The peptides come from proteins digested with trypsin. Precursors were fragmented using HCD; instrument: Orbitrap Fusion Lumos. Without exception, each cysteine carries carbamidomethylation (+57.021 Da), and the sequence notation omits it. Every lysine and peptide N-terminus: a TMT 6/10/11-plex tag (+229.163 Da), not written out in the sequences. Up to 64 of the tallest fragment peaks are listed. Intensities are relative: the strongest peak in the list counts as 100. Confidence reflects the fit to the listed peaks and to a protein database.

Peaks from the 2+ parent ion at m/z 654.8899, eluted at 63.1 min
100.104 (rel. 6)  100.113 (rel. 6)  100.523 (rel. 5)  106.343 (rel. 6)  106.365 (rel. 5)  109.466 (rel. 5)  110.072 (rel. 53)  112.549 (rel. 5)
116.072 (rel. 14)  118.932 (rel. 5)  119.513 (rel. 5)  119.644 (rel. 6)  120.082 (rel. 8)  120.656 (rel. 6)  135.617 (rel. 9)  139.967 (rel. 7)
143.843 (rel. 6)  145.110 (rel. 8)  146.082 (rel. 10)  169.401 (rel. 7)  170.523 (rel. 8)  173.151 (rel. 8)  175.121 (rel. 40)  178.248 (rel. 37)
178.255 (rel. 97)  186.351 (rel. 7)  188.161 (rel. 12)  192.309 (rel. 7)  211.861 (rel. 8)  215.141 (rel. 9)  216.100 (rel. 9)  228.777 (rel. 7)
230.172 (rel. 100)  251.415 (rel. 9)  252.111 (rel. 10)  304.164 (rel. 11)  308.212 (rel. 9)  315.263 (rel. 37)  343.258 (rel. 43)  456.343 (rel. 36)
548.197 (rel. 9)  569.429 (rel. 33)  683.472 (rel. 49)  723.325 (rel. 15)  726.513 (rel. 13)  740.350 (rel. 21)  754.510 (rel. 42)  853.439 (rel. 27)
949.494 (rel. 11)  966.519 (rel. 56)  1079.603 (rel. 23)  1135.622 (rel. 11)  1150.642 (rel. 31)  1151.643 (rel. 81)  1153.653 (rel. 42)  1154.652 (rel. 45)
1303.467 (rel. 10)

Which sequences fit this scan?
1. ILINAHNER [99%]

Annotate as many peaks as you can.
175.121 y1+, 304.164 y2+, 740.350 y6+, 853.439 y7+, 966.519 y8+, 343.258 b1+, 456.343 b2+, 569.429 b3+, 683.472 b4+, 754.510 b5+, 723.325 y6-NH3+, 949.494 y8-NH3+, 315.263 a1+, 726.513 a5+, 110.072 Imm-H, 230.172 intact tag

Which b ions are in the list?
b1, b2, b3, b4 and b5.

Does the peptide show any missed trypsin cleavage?
No, none.

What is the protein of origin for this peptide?
HAD superfamily hydrolase-like protein (Dhaf_4177, B8FTU3), residues 523 to 531.

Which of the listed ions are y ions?
y1, y2, y6, y7 and y8.